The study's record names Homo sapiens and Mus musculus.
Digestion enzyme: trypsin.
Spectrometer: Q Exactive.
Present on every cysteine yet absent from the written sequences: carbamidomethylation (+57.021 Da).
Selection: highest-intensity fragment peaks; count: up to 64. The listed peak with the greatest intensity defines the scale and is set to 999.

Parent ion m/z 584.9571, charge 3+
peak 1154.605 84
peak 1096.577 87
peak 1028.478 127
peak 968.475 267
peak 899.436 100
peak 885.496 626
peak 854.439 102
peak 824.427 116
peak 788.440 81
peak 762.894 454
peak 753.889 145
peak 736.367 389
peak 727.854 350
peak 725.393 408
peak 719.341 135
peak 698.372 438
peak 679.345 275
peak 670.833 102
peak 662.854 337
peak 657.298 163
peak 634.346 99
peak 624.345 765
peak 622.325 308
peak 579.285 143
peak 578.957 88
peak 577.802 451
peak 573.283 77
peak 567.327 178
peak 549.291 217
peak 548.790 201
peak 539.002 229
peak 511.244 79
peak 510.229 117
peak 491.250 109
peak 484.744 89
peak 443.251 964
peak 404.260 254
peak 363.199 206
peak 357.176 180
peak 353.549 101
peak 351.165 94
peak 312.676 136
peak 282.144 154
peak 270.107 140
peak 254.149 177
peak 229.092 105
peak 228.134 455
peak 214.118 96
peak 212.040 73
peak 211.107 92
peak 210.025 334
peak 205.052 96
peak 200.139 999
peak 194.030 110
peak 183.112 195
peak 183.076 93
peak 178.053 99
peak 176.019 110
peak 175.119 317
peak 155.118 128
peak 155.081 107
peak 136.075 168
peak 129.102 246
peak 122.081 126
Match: (-17.03)-QAVNNFKNETGYTKR, probable
Mods: cyclisation to pyroglutamate on the N-terminus | Formula: C76H117N23O25 | Monoisotopic mass: 1751.8591 Da | Mass error: -5.5 ppm | Matched intensity: 45% | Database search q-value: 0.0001
Fragment matches:
624.345: y5
725.393: y6
736.367: y12(2+)
727.854: y12-17(2+)
175.119: y1
622.325: y10(2+)
679.345: y11(2+)
968.475: y8
404.260: y3
549.291: y9(2+) 13C
363.199: y6(2+)
548.790: y9(2+)
567.327: y4
254.149: a3
136.075: imm. Y
657.298: b6
282.144: b3
579.285: p-17(3+)
312.676: y5(2+)
1028.478: b9
510.229: b5
491.250: y12(3+)
155.081: a2
229.092: internal NN
854.439: y7
670.833: y11-17(2+)
899.436: b8
214.118: internal VN
183.076: b2
484.744: y8(2+)
578.957: p-18(3+)
1096.577: y9